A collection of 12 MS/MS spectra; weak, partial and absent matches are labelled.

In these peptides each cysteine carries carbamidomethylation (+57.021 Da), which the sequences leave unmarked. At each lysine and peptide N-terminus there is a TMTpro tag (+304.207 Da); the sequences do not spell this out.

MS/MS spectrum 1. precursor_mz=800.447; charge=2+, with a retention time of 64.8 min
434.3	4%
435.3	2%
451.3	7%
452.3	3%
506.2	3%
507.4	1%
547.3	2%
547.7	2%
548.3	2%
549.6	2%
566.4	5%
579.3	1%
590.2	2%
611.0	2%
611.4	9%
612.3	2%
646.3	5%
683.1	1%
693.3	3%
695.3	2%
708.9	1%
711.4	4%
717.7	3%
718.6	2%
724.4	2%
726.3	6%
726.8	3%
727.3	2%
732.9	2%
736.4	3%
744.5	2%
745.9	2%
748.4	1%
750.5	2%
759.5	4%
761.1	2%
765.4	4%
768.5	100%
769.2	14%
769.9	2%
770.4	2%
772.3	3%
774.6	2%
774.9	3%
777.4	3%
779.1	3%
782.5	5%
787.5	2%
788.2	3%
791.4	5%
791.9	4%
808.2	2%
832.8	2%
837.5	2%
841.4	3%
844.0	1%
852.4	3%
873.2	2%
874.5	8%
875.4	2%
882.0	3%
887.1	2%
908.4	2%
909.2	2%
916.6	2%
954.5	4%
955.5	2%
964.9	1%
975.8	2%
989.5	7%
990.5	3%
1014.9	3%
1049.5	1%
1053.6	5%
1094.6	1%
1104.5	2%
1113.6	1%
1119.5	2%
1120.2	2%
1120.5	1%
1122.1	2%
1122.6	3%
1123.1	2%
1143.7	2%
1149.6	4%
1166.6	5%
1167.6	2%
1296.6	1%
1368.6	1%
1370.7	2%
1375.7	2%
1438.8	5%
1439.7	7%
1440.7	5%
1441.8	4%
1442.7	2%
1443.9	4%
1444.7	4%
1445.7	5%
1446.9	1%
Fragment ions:
611.4	y2+
874.5	b5+
989.5	b6+
451.3	y1+
726.3	y3+
1166.6	y7+
646.3	b3+
1053.6	y6+
954.5	y5+
759.5	b4+
841.4	y4+
990.5	b6+ isotope
612.3	y2+ isotope
955.5	y5+ isotope
875.4	b5+ isotope
1167.6	y7+ isotope
ID: ELVLDN(deam)CK
Conf.: 99%
Modified residues: deamidation on N6
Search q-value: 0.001
Observed mass: 1598.879 Da

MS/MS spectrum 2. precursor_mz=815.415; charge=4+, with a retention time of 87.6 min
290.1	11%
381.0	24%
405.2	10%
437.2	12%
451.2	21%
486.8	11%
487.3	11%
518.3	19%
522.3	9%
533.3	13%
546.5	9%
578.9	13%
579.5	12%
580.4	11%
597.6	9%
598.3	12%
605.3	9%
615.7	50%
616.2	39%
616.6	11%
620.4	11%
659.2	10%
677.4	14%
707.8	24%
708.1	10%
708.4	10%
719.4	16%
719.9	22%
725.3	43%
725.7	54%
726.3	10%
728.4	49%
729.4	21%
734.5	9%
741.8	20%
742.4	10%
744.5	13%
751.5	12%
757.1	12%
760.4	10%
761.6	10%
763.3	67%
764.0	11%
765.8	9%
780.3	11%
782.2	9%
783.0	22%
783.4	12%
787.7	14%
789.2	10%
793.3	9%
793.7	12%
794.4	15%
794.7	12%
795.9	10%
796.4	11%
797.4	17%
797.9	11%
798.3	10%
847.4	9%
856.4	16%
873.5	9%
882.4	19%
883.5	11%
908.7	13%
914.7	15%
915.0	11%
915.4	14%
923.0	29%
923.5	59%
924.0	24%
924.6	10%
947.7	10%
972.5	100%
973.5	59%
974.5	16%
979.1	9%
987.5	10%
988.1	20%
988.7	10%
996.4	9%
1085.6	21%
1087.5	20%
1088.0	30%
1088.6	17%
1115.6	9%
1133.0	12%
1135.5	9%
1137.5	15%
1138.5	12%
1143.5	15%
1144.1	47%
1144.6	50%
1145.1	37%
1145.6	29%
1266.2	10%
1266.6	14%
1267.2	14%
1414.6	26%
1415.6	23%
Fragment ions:
972.5	y8+
973.5	y8+ isotope
615.7	y13+++
728.4	y6+
1144.1	b14++
923.0	y13++
1414.6	b9+
1415.6	b9+ isotope
1085.6	y9+
729.4	y6+ isotope
1087.5	b13++
882.4	b5+
518.3	y4+
719.4	b4+
533.3	b2+
290.1	y2+
883.5	b5+ isotope
620.4	a3+
987.5	y14++
405.2	y3+
1266.2	b16++
996.4	b6+
ID: DIN(deam)AYNCEEPTEKLPFPIIDDR
Conf.: 95%
Modified residues: deamidation on N3
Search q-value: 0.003
Observed mass: 3257.631 Da

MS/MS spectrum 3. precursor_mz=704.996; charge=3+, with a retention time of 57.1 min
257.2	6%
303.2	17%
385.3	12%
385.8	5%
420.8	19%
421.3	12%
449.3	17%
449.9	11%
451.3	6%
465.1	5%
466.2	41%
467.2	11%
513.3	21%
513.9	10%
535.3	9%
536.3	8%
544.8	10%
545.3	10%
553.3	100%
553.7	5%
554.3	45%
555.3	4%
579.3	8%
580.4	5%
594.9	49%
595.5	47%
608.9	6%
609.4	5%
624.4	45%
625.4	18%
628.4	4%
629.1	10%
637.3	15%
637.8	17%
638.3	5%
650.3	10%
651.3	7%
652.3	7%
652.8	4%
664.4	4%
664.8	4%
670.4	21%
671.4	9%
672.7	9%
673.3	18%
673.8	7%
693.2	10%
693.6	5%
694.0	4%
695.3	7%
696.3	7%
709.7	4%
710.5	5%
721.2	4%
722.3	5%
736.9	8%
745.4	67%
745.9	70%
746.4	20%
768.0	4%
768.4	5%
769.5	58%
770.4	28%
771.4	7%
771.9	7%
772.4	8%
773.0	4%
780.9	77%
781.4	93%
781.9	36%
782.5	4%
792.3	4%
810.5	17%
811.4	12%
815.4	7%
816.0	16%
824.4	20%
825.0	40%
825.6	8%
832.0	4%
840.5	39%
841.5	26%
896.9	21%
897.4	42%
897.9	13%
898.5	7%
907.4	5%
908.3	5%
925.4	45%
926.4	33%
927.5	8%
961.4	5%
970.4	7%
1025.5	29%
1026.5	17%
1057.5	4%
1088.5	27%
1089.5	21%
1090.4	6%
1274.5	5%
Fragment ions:
553.3	y4+
780.9	b12++
745.4	b11++
769.5	b4+
594.9	b8++
624.4	y5+
925.4	y8+
897.4	b6+
466.2	y3+
840.5	b5+
926.4	y8+ isotope
1025.5	b7+
770.4	b4+ isotope
1088.5	y9+
841.5	b5+ isotope
1089.5	y9+ isotope
670.4	b3+
896.9	b14-H2O++
513.3	b7++
824.4	b13++
420.8	b5++
625.4	y5+ isotope
673.3	y12++
1026.5	b7+ isotope
810.5	y7+
637.8	y11++
449.3	y3-NH3+ or b6++
303.2	y2+
811.4	y7+ isotope
467.2	y3+ isotope
544.8	y9++
535.3	y4-H2O+
671.4	b3+ isotope
695.3	y6+
815.4	b13-H2O++
771.9	b12-H2O++
608.9	y10++
722.3	y13++
907.4	y8-H2O+
ID: N(deam)SYVAGQYDDAASYQR
Conf.: 95%
Modified residues: deamidation on N1
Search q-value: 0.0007
Observed mass: 2111.966 Da

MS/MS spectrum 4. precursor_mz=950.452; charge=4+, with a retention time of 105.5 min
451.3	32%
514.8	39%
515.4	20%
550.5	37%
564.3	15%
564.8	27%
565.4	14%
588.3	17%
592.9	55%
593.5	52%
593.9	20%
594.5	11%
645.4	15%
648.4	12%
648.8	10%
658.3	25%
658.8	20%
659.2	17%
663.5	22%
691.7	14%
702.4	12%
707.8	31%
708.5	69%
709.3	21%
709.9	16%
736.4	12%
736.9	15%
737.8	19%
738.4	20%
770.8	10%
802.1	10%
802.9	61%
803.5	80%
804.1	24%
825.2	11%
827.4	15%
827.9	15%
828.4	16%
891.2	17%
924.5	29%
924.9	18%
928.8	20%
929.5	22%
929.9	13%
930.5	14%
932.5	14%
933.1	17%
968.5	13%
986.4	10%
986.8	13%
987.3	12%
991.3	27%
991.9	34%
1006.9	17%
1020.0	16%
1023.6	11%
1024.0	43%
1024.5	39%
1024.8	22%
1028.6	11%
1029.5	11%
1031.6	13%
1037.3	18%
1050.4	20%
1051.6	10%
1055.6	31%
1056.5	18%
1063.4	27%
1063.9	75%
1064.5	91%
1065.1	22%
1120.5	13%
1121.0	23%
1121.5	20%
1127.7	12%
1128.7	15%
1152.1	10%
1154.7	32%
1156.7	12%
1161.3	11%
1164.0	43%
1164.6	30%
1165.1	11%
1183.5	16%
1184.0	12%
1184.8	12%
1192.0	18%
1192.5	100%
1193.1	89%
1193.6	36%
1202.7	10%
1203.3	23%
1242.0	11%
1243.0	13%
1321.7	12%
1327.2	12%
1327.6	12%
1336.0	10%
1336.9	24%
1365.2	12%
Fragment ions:
1192.5	y22++
1063.9	y19++
1164.0	y21++
929.5	b5+
1120.5	y20++
702.4	b3+
1127.7	b7+
1242.0	y23++ or b20++
1028.6	b6+
1336.0	y25++
ID: YAYLNVVGMVGSIDN(deam)DFCGTDMTIGTDSALHR with an M+1 precursor
Conf.: 60%
Alternative assignments: YAYLNVVGMVGSIDNDFCGTDMTIGTDSALHR with an M+2 precursor, probability 30%
Observed mass: 3797.779 Da (M+1 peak)

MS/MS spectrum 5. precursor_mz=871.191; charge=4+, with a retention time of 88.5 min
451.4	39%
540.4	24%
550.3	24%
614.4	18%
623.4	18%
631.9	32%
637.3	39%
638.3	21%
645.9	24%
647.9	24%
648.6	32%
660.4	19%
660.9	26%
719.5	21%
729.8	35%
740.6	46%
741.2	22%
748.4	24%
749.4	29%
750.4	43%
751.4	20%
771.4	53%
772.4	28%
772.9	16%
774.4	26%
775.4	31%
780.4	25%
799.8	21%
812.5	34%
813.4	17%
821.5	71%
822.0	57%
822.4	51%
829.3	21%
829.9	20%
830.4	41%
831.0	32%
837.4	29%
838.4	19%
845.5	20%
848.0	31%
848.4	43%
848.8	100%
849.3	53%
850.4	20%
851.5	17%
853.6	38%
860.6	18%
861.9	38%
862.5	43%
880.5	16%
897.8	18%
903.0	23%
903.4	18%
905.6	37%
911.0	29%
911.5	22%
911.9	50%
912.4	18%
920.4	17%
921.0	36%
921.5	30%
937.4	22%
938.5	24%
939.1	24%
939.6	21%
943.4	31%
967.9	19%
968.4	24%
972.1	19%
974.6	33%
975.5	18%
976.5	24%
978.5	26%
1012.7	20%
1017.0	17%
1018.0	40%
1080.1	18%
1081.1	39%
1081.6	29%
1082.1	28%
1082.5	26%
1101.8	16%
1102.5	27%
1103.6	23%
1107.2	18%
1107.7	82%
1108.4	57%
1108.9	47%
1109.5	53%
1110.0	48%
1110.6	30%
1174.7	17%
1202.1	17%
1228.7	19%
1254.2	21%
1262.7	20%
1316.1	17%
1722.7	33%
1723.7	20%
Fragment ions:
750.4	y6+
830.4	b9++
637.3	y5+
729.8	b7++ or y18+++
974.6	y8+
837.4	y7+
911.0	y15++ or b18+++
550.3	y4+
647.9	b6++
540.4	b4++
638.3	y5+ isotope
751.4	y6+ isotope
838.4	y7+ isotope
975.5	y8+ isotope
ID: KNPMTNYTTVPQEFMDHSISPFMR with an M+2 precursor
Conf.: 55%
Alternative assignments: KNPMTNYTTVPQ(deam)EFMDHSISPFMR with an M+1 precursor, probability 40%
Observed mass: 3480.735 Da (M+2 peak)

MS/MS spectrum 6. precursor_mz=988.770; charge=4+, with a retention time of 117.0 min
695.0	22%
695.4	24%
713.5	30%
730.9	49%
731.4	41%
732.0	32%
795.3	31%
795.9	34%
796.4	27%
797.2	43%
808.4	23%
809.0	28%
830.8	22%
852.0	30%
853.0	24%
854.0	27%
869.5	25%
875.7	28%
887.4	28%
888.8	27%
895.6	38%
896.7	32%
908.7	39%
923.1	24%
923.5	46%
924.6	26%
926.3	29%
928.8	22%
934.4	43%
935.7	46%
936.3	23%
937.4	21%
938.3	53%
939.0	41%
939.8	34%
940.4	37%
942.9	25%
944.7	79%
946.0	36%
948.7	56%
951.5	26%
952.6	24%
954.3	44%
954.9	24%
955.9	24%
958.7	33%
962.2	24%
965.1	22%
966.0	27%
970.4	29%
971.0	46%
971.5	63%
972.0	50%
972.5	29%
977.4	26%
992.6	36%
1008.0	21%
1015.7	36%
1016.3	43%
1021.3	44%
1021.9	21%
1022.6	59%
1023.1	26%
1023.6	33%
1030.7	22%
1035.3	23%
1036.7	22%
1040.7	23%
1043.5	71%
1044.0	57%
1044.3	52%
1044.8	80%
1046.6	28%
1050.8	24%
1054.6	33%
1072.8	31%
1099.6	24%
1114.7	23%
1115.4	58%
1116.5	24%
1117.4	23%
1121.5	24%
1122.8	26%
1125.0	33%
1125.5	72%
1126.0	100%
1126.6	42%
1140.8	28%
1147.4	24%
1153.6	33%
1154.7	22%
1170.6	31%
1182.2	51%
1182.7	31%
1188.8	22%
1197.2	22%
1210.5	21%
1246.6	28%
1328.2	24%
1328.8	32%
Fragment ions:
1043.5	y19++
1022.6	b6+
938.3	y17++
923.5	b5+
731.4	y6+
1125.0	y20++
1153.6	y10+
924.6	b5+ isotope
695.4	b3+
808.4	b4+
1154.7	y10+ isotope
ID: LYNLDVFQYELYNPMALYGSVPVLLAHNPHR with an M+1 precursor
Conf.: 25%
Alternative assignments: LYNLDVFQYELYN(deam)PMALYGSVPVLLAHNPHR, probability 5%; anything else, probability 70%
Observed mass: 3951.051 Da (M+1 peak)

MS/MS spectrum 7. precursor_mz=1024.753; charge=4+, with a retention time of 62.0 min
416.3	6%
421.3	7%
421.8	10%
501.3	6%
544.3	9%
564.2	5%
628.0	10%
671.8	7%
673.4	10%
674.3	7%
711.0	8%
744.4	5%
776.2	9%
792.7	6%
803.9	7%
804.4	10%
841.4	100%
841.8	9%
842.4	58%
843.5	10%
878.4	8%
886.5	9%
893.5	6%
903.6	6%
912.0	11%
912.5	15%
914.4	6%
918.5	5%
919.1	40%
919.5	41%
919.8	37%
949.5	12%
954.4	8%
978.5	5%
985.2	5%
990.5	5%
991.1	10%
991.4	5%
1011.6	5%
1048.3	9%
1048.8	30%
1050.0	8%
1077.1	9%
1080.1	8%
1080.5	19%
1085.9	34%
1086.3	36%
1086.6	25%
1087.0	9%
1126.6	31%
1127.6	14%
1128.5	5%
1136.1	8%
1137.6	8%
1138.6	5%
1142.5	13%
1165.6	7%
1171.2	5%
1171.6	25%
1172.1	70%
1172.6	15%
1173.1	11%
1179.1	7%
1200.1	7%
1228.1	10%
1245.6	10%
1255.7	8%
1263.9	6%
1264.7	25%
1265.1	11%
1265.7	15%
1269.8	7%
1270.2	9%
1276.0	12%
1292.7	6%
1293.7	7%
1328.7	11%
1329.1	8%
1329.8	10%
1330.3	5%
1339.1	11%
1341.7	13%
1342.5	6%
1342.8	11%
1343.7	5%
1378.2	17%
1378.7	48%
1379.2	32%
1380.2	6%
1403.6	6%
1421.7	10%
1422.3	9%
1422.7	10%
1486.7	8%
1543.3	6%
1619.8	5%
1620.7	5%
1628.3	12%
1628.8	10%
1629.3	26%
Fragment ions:
841.4	y8+
1126.6	y11+
1171.6	b15++
1378.2	b19++
1127.6	y11+ isotope
1341.7	y13+
949.5	b6+
1628.3	b24++
1328.7	b18++
1265.1	b17++
1339.1	y22++
1422.7	y14-H2O+
1421.7	b20++
673.4	y6+
1245.6	y21++
628.0	y12++
544.3	y5+
1255.7	b17-H2O++
1137.6	y19++
954.4	y9+
1200.1	b16++
421.3	y8++
1403.6	b10-NH3+
416.3	y4+
1292.7	b9+
1543.3	b22++
1011.6	y10+
744.4	y7+
ID: VSEEAESQQQWDTSKGEQVSQN(deam)GLPAEQGSPR
Conf.: 98%
Modified residues: deamidation on N22
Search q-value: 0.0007
Observed mass: 4094.983 Da

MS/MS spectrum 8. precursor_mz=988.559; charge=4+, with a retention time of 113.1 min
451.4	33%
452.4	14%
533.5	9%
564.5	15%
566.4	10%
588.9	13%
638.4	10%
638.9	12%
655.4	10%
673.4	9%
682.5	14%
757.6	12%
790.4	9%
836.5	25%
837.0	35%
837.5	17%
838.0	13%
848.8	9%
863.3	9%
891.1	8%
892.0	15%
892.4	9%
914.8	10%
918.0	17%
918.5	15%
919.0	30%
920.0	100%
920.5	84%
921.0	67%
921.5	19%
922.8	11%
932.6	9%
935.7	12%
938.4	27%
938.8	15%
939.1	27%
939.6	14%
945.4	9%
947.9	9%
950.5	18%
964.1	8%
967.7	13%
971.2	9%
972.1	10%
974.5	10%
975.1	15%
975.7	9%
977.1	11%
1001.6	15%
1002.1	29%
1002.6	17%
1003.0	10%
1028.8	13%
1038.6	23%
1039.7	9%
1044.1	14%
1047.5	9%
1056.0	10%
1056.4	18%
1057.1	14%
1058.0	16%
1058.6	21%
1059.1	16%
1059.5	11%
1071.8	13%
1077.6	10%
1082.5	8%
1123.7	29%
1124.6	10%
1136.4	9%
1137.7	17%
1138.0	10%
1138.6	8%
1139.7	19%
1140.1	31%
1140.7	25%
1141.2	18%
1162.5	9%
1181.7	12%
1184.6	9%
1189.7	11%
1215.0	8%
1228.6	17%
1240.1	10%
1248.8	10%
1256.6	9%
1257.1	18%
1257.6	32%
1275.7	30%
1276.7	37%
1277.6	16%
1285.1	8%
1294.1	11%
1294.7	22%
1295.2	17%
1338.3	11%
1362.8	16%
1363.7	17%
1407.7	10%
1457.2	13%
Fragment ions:
920.0	y11++
451.4	y1+
1140.1	y14++
1275.7	b9+
836.5	b5+ or b13++
1056.4	b16++
950.5	b6+
1363.7	b10+ isotope
918.0	b14++
1362.8	b10+
1058.0	y13++
452.4	y1+ isotope
974.5	b15++
655.4	y3+
ID: IMDATNILVSPLVYLYPDIPKEEAFGK with an M+2 precursor
Conf.: 65%
Alternative assignments: IMDATN(deam)ILVSPLVYLYPDIPKEEAFGK with an M+1 precursor, probability 20%
Observed mass: 3950.207 Da (M+2 peak)

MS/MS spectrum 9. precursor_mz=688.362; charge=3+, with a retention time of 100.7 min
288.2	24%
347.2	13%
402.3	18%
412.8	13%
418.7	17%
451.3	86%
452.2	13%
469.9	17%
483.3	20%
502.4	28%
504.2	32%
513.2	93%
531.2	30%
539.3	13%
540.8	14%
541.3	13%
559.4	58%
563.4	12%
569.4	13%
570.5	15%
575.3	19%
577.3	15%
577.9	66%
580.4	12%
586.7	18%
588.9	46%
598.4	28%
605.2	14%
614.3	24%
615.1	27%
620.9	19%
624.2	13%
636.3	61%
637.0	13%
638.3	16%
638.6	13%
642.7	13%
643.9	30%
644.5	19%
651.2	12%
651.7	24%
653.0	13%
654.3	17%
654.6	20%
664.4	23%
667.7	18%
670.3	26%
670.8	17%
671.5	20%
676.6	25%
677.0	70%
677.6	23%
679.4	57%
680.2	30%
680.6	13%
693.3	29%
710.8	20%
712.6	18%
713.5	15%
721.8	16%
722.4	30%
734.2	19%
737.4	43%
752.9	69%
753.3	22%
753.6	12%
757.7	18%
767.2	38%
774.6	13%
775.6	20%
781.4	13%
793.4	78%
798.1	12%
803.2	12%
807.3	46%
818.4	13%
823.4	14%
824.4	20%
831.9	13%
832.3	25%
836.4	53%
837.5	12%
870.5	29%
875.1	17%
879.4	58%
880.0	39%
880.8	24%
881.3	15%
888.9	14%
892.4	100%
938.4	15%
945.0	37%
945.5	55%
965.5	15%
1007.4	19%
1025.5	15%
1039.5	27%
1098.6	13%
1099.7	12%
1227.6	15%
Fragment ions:
752.9	b10++
559.4	y5+
879.4	b13-H2O++
836.4	y7+ or b5+
737.4	b4+
945.0	b14++
722.4	y6+
502.4	y4+
288.2	y2+
614.3	y10++ or b8++
418.7	y7++
1227.6	y10+ or b8+
965.5	b6+
540.8	b7++ or y9-H2O++
831.9	b12++
539.3	a2+
1098.6	y9+
818.4	b5-H2O+ or y7-H2O+
781.4	b11++
ID: FN(deam)GIVEDFNYGTLLR
Conf.: 85%
Alternative assignments: anything else, probability 15%
Modified residues: deamidation on N2
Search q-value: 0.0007
Observed mass: 2062.064 Da

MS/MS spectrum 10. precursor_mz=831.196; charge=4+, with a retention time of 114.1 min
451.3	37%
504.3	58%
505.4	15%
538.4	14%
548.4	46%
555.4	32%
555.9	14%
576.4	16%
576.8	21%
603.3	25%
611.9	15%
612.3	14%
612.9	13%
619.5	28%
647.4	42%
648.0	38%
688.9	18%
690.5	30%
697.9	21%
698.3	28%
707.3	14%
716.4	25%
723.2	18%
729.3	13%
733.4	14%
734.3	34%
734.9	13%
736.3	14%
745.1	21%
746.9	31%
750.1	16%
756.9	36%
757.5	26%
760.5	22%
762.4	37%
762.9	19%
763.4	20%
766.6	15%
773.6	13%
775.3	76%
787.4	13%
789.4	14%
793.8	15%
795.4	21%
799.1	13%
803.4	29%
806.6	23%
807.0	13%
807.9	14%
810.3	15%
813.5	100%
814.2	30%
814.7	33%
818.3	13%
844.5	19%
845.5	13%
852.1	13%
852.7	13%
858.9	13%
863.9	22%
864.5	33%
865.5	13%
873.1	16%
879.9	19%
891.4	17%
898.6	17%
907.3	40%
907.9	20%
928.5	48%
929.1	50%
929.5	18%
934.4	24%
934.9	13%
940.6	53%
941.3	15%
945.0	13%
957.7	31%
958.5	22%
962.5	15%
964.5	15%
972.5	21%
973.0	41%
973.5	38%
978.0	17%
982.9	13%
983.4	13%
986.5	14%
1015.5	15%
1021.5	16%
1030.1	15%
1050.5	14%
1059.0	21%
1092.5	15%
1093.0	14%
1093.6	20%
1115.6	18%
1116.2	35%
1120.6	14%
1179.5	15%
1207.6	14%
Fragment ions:
504.3	y4+
940.6	y26+++ or y8-NH3+
929.1	b15++
647.4	b10++
973.0	b16++
973.5	y27+++
864.5	b14++
555.4	b8++
957.7	y8+
716.4	y6+
603.3	y5+
958.5	y8+ isotope
844.5	y7+
964.5	y17++
505.4	y4+ isotope
1050.5	y19++
1207.6	y10+
1120.6	y9+
845.5	y7+ isotope
ID: VVHAVEVALATFN(deam)AESNGSYLQLVEISR
Conf.: 40%
Alternative assignments: VVHAVEVALATFNAESN(deam)GSYLQLVEISR, probability 35%; anything else, probability 25%
Observed mass: 3320.755 Da

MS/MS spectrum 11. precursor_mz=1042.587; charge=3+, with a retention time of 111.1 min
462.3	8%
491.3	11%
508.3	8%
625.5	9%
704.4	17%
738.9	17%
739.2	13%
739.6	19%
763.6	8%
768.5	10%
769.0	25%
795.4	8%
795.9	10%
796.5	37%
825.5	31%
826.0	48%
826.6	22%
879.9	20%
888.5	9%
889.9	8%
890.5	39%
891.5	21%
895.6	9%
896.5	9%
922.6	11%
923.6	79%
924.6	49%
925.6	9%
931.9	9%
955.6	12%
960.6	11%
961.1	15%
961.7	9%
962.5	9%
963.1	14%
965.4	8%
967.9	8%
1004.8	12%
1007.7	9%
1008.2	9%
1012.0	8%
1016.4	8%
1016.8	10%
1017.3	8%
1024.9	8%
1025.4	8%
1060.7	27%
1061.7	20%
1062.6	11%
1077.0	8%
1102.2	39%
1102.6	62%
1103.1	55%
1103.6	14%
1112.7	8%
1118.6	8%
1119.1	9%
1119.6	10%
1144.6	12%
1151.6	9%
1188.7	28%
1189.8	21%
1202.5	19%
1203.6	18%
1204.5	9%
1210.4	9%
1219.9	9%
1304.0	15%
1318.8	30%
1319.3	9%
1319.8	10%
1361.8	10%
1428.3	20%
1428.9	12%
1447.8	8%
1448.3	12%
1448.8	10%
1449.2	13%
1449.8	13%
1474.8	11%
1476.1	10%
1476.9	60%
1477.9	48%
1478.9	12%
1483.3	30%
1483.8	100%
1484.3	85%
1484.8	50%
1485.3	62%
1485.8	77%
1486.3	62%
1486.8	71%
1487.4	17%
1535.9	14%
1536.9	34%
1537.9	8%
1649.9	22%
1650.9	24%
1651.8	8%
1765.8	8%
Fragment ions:
923.6	b2+
1476.9	b7+
924.6	b2+ isotope
1477.9	b7+ isotope
890.5	y4+
1102.2	y16++
825.5	y11++
1188.7	y7+
1060.7	y6+
1650.9	y11+ isotope
1649.9	y11+
891.5	y4+ isotope
1189.8	y7+ isotope
1428.3	b16++
1061.7	y6+ isotope
738.9	b7++
704.4	y3+
1535.9	y10+
491.3	b1+
960.6	b11-H2O++
768.5	y10++
795.9	b8++
1361.8	b6+
895.6	a2+
462.3	b2++
1118.6	b14++
ID: WKPPMIDNPSYQGIWKPR
Conf.: 99%
Modified residues: only the fixed ones
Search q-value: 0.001
Observed mass: 3124.739 Da

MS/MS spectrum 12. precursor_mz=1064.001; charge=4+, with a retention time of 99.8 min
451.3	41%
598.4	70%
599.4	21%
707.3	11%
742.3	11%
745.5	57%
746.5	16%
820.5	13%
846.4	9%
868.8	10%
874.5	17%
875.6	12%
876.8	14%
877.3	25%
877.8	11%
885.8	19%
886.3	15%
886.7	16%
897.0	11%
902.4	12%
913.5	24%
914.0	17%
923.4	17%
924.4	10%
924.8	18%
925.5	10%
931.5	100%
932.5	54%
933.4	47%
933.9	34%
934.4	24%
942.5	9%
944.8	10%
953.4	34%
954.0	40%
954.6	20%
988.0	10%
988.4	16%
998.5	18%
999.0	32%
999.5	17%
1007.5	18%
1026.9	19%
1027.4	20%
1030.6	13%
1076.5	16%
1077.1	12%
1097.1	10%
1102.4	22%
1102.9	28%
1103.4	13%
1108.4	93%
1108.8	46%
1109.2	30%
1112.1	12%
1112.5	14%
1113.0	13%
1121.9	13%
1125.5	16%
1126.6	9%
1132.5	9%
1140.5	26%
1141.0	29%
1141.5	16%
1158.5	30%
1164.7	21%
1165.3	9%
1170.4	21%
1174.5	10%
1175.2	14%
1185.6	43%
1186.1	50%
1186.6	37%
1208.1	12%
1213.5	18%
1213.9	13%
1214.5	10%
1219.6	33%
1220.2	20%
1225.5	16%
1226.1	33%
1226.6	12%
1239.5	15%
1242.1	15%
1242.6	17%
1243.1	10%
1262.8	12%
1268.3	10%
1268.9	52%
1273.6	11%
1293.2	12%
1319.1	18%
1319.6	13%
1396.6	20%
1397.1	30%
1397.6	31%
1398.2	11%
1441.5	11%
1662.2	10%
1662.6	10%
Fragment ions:
931.5	y5+
598.4	y2+
745.5	y3+
932.5	y5+ isotope
1185.6	y19++
451.3	y1+
913.5	y5-H2O+ or y14++
599.4	y2+ isotope
1396.6	y9+
998.5	y16++
923.4	b6+
874.5	y4+
746.5	y3+ isotope
1125.5	b8+
1239.5	b9+
1242.1	y20++
1112.5	y18++
820.5	y12++
1030.6	y6+
875.6	y4+ isotope
707.3	b4+
924.4	b6+ isotope
1126.6	b8+ isotope
ID: TDADSESDNSDNNTIFVQGLGEGVSTDQVGEFFK with a sodium ion in place of a proton (+21.982 Da) (unlocalised)
Conf.: 90%
Observed mass: 4251.975 Da

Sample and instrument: Origin (species): Homo sapiens. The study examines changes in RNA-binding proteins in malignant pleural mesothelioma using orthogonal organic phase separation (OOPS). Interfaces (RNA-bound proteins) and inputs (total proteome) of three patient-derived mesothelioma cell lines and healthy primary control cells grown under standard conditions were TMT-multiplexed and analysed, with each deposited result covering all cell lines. Sample details: material: cultured cells; mixed conditions: mesothelioma patient-derived cell lines 7T, 8T, 13T and healthy primary control cells. Enzyme used for proteolysis: trypsin. The instrument in this experiment was Orbitrap Fusion Lumos; ions were fragmented by CID. MS2 resolution: low (0.5 m/z tolerance).